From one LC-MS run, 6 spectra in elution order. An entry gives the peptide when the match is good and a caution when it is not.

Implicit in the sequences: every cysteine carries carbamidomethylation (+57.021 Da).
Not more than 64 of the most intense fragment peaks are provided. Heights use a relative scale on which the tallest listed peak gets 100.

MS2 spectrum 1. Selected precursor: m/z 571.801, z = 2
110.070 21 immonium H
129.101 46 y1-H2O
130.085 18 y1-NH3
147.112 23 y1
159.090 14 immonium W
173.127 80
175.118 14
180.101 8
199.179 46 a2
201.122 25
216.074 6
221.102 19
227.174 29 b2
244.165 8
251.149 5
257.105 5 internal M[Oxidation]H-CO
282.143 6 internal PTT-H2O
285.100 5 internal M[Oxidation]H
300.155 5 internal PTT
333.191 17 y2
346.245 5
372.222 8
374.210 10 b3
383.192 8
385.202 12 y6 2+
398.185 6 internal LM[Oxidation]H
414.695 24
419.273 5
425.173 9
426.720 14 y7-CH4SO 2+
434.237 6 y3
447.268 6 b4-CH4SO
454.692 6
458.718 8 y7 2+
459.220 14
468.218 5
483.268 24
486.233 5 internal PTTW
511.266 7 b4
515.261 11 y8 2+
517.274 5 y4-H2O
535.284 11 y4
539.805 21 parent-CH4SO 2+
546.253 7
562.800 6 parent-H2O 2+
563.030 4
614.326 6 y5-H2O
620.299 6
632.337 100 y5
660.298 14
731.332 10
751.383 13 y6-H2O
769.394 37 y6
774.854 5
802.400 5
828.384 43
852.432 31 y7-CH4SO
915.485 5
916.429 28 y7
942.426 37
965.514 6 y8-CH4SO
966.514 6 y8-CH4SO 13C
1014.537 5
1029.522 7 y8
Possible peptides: {"ILM[Oxidation]HPTTWK": "confident, 99%"}

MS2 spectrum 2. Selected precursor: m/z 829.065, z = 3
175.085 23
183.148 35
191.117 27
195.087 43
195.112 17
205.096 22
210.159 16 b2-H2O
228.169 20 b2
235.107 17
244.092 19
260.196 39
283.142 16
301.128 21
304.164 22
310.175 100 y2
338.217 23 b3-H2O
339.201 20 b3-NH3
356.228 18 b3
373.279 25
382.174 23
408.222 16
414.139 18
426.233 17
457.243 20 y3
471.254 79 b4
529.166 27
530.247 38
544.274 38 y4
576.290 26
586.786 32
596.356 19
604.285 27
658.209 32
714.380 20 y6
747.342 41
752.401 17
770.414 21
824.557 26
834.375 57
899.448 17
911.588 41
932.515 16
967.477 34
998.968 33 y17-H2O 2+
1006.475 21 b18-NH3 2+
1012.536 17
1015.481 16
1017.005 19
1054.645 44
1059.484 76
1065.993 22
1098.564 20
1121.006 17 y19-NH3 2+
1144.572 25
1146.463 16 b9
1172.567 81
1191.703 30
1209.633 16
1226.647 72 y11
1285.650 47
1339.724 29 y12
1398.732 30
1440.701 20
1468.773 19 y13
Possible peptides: {"KVQDW[Oxidation]NDDEIGAIRDAVSFYK": "likely, 70%"}

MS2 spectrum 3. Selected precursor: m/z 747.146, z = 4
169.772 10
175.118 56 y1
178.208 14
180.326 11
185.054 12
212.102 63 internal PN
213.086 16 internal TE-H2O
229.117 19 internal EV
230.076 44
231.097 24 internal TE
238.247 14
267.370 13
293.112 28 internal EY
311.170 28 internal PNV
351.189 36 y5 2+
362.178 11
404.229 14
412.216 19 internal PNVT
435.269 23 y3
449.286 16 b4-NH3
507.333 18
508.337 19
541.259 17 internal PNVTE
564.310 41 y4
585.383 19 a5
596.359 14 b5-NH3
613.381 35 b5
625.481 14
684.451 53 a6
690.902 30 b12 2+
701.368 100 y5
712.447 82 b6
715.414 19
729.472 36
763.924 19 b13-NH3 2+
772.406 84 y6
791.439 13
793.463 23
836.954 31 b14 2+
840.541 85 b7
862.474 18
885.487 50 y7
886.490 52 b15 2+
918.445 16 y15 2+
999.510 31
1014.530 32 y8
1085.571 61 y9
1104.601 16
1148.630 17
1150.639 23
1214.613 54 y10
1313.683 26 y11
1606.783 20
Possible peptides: {"[Delta:H(2)C(2)]-RLLGFVKPNVTEYEVEAELAHEFIR": "likely, 80%"}

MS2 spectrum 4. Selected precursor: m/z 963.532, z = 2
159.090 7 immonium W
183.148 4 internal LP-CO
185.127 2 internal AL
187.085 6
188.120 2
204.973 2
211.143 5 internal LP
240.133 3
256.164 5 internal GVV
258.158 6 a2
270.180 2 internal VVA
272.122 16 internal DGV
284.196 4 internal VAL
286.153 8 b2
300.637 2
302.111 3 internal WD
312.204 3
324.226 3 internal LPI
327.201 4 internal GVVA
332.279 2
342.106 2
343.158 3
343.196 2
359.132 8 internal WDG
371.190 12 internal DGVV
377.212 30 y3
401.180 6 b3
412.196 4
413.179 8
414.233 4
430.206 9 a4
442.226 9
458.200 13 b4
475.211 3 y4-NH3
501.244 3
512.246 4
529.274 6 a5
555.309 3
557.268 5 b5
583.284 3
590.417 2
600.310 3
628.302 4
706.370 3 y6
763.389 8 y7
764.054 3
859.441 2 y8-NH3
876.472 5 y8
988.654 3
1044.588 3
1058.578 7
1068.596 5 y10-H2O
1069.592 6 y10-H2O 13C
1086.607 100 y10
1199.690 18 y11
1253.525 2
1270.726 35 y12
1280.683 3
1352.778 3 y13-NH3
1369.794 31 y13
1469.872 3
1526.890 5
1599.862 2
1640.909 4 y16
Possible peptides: {"VWDGVVALPIIGTLDSSR[Dimethyl]": "probable, 85%"}

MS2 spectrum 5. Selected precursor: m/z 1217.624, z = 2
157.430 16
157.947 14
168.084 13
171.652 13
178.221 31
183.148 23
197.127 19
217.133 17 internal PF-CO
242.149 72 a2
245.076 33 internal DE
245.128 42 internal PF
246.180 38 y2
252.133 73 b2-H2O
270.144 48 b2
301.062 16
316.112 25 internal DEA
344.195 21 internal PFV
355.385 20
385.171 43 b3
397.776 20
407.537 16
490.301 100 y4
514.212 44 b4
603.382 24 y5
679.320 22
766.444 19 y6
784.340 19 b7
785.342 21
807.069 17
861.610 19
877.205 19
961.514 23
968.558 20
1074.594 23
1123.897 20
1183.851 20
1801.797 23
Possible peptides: {"[Acetyl]-NIDEAQASPLAQQLFYLPFVK": "possible, 40%"}

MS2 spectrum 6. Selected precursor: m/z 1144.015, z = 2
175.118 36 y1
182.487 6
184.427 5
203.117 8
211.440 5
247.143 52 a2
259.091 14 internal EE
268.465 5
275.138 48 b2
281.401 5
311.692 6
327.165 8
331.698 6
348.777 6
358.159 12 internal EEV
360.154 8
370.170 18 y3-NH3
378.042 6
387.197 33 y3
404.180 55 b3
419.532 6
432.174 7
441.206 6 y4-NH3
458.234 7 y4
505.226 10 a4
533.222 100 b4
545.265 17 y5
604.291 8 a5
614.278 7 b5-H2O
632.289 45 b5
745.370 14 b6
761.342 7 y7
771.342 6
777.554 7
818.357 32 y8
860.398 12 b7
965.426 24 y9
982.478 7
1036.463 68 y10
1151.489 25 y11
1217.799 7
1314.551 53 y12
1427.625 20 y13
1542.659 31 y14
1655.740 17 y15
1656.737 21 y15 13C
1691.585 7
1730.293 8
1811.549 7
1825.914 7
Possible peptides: {"[Delta:H(2)C(2)]-TFEEVLDIYDAFGSESAPDR": "probable, 90%"}

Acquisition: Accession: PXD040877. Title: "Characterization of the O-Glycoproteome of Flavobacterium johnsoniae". The origin of the sample is Flavobacterium johnsoniae UW101. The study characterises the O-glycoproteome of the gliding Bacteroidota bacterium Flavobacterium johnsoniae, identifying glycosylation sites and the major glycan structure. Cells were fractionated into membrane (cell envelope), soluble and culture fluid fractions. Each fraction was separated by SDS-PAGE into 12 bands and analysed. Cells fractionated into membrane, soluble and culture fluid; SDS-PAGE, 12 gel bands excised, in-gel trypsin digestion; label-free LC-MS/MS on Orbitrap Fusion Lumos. Sample conditions: strain: UW101; material: soluble fraction; extract: SDS-PAGE gel bands, trypsin digest. Cleaved with trypsin. The measurements were made on Orbitrap Fusion Lumos.